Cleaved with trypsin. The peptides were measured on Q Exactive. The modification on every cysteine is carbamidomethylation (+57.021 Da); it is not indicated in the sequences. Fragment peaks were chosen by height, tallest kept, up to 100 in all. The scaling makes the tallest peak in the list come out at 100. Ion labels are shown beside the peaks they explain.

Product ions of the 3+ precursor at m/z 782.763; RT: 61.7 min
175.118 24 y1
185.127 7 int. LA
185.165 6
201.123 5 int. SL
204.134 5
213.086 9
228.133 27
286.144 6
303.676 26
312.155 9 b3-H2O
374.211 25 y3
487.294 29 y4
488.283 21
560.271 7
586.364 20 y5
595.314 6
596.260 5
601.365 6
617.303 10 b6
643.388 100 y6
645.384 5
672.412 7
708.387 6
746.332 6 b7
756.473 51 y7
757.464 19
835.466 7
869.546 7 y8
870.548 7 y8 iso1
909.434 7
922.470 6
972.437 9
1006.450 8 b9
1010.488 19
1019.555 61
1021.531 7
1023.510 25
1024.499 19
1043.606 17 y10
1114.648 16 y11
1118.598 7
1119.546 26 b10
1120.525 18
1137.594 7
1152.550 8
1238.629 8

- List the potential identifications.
  #1 LTDMGVEPYLLASSLLGVLAQR [secure, 99%]

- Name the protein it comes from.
  Type II secretion system protein E (VL15_19655, A0A0J5WKA1, Burkholderia cepacia), residues 378 to 399 (shared; other genes: 9).

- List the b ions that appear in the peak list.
  b6, b7, b9 and b10.

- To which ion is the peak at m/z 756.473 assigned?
  Peak at m/z 756.473, assigned y7: the last 7 residues (LGVLAQR), charge 1+.

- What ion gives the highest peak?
  The ion at m/z 643.388 is y6, corresponding to the last 6 residues (GVLAQR), charge 1+.